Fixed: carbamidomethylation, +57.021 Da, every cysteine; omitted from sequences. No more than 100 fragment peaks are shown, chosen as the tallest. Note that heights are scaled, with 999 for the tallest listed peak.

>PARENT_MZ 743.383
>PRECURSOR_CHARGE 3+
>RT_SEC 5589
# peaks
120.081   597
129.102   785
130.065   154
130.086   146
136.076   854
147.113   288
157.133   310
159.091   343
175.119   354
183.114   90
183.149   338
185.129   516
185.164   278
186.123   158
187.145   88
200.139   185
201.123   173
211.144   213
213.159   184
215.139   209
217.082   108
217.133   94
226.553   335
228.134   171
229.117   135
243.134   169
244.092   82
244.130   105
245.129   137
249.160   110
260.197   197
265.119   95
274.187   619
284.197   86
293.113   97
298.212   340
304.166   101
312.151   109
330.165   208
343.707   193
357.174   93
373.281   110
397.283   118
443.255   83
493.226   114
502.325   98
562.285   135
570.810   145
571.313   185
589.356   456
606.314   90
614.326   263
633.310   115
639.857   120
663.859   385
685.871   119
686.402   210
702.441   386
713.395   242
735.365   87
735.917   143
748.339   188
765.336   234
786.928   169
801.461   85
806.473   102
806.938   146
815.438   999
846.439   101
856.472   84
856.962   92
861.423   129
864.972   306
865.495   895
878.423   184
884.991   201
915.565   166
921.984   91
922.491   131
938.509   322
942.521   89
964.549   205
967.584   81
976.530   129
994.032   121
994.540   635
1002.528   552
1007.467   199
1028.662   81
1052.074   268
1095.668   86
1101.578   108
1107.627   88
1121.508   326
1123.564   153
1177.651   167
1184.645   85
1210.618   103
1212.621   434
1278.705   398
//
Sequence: GKATYEDLENLEYLSEIIK
Probability correct: 99%
Competing matches: -
Modifications: none | Elemental formula: C100H158N22O35 | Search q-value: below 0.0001 | Protein: NADH:ubiquinone oxidoreductase, NADH-binding (51 kD) subunit (Ferpe_0861, H9UBT2) | Location: 515-533 | Specificity: one end was not made by the enzyme | Residues whose order the peaks leave open: G1-K2, A3-D7
Fragment ions: 120.081 is b3-H2O++ | 129.102 is y1-H2O | 130.086 is y1-NH3 | 136.076 is imm. Y | 147.113 is y1 | 186.123 is b2 | 187.145 is y3++ | 260.197 is y2 | 330.165 is internal LSE | 357.174 is internal LEN | 373.281 is y3 | 493.226 is internal EYLS | 502.325 is y4 | 589.356 is y5 | 702.441 is y6 | 765.336 is b7 | 865.495 is y7 | 878.423 is b8 | 976.530 is y8-H2O | 994.540 is y8 | 1007.467 is b9 | 1107.627 is y9 | 1121.508 is b10

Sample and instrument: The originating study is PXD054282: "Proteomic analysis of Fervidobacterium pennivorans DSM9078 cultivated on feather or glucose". The specimen is from Fervidobacterium pennivorans DSM 9078. Conditions of this sample: strain: DSM 9078; genome: CP003260. Proteins were subjected to digestion with trypsin. MS instrument: Orbitrap Exploris 480.